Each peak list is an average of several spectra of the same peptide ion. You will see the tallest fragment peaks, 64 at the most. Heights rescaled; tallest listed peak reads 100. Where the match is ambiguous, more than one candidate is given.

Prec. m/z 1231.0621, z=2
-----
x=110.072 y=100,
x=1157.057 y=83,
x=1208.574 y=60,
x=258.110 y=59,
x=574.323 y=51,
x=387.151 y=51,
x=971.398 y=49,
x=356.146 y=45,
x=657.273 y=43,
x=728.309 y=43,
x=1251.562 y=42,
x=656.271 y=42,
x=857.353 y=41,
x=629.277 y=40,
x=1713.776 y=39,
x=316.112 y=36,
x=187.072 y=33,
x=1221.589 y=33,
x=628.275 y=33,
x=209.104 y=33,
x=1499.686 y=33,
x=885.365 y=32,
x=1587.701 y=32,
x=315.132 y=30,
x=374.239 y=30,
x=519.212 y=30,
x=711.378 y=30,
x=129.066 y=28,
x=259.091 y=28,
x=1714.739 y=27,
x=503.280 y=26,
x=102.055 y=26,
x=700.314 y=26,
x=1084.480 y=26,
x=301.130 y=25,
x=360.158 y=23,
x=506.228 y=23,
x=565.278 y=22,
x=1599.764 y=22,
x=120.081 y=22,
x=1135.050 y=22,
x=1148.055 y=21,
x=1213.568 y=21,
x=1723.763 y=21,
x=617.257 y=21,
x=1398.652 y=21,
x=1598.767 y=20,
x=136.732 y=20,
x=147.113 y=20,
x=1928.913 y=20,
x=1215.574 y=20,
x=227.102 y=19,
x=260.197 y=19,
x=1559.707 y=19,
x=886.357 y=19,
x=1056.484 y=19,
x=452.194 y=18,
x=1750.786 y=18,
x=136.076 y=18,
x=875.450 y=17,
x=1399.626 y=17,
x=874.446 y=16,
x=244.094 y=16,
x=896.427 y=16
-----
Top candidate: AGEEFTIDVTFPEEYHAENLK, carrying a sodium ion in place of a proton (+21.982 Da) at an undetermined site (confidence 99%)
Protein match: Trigger factor (tig, P0A850); Protein's organism: Escherichia coli
Ions assigned: imm(H) (110.072), b3 (258.110), y5 (574.323), b4 (387.151), internal-PEE (356.146), internal-PEEYH (656.271), y14 (1713.776), internal-GEE (316.112), b8 (885.365), b14 (1587.701), internal-AEN (315.132), y3 (374.239), internal-PEEY (519.212), y6 (711.378), b2 (129.066), y4 (503.280), imm(E) (102.055), imm(F) (120.081), b6-18 (617.257), y1 (147.113), y2 (260.197), a14 (1559.707), b8 13C (886.357), internal-HAEN (452.194), imm(Y) (136.076), y7 13C (875.450), y7 (874.446)

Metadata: The sample under study is from Escherichia coli. Precursors were fragmented using HCD.